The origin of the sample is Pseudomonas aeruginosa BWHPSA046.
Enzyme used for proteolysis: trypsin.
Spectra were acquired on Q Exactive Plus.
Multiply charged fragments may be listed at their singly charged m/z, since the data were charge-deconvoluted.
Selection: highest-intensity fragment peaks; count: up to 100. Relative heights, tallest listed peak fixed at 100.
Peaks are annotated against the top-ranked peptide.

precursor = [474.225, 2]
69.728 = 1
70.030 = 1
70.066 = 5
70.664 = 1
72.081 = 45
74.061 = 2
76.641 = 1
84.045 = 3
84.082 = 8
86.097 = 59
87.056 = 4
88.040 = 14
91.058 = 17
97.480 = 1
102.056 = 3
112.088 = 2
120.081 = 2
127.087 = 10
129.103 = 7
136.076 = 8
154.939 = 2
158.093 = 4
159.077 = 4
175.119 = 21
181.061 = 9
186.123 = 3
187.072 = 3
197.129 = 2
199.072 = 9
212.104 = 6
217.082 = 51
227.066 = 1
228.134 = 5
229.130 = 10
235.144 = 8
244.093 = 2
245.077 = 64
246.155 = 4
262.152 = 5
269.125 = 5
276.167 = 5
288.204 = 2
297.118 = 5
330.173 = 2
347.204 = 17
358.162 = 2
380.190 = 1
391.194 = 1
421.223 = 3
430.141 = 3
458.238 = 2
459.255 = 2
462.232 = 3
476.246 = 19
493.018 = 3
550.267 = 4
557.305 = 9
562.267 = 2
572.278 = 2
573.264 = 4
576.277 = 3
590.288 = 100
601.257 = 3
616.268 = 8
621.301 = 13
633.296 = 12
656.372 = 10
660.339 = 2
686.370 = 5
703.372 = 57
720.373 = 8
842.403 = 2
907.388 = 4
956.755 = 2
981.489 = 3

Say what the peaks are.
m/z 175.119: y1
m/z 276.167: y2
m/z 347.204: y3
m/z 476.246: y4
m/z 590.288: y5
m/z 703.372: y6
m/z 245.077: b2
m/z 358.162: b3
m/z 158.093: y1-NH3
m/z 330.173: y3-NH3
m/z 458.238: y4-H2O
m/z 572.278: y5-H2O
m/z 573.264: y5-NH3
m/z 227.066: b2-H2O
m/z 88.040: a1
m/z 217.082: a2
m/z 228.134: int. IN
m/z 244.093: int. NE
m/z 74.061: imm(T)
m/z 84.045: imm(E-H2O)
m/z 86.097: imm(L/I)
m/z 87.056: imm(N)
m/z 102.056: imm(E)
m/z 112.088: imm(R-NH3)

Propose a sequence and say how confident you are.
- DEINEATR 0.99

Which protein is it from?
Branched-chain-amino-acid aminotransferase (ilvE, O86428), residues 78 to 85.

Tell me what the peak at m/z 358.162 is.
The identity of the m/z 358.162 peak is b3: the first 3 residues (DEI), charge 1+.